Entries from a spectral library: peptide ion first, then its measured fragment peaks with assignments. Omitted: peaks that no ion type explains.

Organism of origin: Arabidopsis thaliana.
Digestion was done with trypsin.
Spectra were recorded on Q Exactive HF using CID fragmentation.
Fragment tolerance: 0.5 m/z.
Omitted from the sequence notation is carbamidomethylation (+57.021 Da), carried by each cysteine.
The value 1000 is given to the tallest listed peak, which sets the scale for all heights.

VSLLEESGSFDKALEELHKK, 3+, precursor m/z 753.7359
654.2,115 y5 or y17 3+ / 692.0,386 y18 3+ / 721.0,155 y19 3+ /
783.4,36 y6 / 859.8,556 y15 2+ / 915.1,247 y16-H2O 2+ /
924.3,1000 y16 2+ or b17 2+ / 980.9,653 y17 2+ / 1037.2,215 y18 2+ /
1057.2,112 b19 2+ / 1080.9,108 y19 2+ / 1164.5,39 b11
Certainty: near certain, 99%

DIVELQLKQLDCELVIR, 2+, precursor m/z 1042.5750
789.4,1000 y6 / 790.6,95 y6 13C / 811.4,196 b7 /
814.4,334 y13 2+ / 939.5,207 b8 / 1017.5,324 y8 /
1018.7,44 y8 13C / 1145.2,454 y9 / 1180.6,290 b10 /
1274.0,383 y10 / 1275.0,294 y10 13C / 1295.5,310 b11 /
1386.8,512 y11 / 1627.9,34 y13 / 1697.9,54 b14 /
1856.1,56 y15 / 1909.9,71 b16
Certainty: near certain, 99%

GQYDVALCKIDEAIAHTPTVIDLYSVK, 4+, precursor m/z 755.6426
496.5,39 y4 / 563.4,79 b5 / 609.4,47 y5 /
722.4,201 y13 2+ / 724.6,283 y6 / 725.6,71 y6 13C /
729.5,44 b7-H2O / 779.2,91 y14 2+ / 796.5,99 y21 3+ /
814.8,99 y15 2+ / 820.2,288 y22 3+ / 837.7,23 y7 /
891.5,397 y24 3+ / 896.8,169 b24 3+ / 937.0,237 y17 2+ /
939.8,674 y25-H2O 3+ / 943.7,29 b17 2+ / 945.8,1000 y25 3+ /
993.4,68 y18 2+ / 1042.5,141 b19 2+ / 1092.3,344 b20 2+ /
1206.2,63 b22 2+
Certainty: near certain, 99%

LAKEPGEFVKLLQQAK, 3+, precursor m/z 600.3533
201.1,36 y2-NH3 / 313.3,28 b3 / 424.3,71 b4-H2O /
442.3,266 b4 / 443.4,46 b4 13C / 537.9,167 y9 2+ /
539.3,824 b5 / 562.9,295 y15 3+ / 587.4,152 y5 /
588.4,58 y5 13C / 679.5,1000 y12 2+ / 725.4,28 b7 /
727.5,70 b13 2+ / 735.1,205 y13-H2O 2+ / 744.0,336 y13 2+ /
808.4,545 y14 2+ / 828.5,118 y7 / 953.6,53 b9-H2O /
971.6,86 b9
Certainty: near certain, 99%